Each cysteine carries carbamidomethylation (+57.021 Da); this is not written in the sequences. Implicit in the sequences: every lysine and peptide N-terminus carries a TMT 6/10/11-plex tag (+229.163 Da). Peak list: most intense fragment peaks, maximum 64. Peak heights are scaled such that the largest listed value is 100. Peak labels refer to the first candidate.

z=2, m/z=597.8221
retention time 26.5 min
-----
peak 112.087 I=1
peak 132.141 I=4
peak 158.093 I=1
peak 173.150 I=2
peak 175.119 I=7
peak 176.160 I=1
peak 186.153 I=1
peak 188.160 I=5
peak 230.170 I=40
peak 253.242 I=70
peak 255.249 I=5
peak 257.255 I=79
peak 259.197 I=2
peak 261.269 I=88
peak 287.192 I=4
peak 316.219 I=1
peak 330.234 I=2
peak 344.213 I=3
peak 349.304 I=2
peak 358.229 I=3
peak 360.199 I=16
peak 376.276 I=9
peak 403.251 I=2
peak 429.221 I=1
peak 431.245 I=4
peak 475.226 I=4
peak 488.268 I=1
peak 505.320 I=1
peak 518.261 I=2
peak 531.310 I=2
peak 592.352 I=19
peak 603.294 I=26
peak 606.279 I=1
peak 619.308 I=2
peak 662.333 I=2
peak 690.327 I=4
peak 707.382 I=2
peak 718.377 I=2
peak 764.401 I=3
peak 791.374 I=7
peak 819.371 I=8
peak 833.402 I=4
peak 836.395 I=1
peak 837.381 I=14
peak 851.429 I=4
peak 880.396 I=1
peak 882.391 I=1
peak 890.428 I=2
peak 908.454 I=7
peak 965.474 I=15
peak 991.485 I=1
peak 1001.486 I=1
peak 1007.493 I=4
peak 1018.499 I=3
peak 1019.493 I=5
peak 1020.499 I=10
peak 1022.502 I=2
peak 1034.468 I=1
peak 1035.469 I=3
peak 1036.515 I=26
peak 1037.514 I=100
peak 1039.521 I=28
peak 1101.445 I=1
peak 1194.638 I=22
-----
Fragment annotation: y1 +K 376.276; y2 +Q[Deamidated] 505.320; y3 +S 592.352; y4 +D 707.382; y5 +G 764.401; y6 +S 851.429; y7 +G 908.454; b1 +G 287.192; b2 +G 344.213; b3 +S 431.245; b4 +G 488.268; b5 +D 603.294; b6 +S 690.327; b7 +Q[Deamidated] 819.371; a1 259.197; a2 316.219; a3 403.251; a6 662.333; a7 791.374; prec 1194.638; cleaved tag 230.170
Suggested sequence: GGSGDSQ[Deamidated]K
Confidence: 90%
Mods: deamidation on Q7; Calculated mass: 1193.6294 Da; Backbone bonds with an ion: 7 of 7

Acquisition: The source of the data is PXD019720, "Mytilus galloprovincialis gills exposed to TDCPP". Biological source: Mytilus galloprovincialis. Recorded for this sample: run type: fraction series; material: gills; mixed conditions: control, solvent control (acetone) and TDCPP 10 µg/L at 7 and 28 days; extract: high pH reversed-phase peptide fraction; fraction: fraction 1. The proteins were cleaved with trypsin. Measurements were performed with LTQ Orbitrap Elite as the instrument.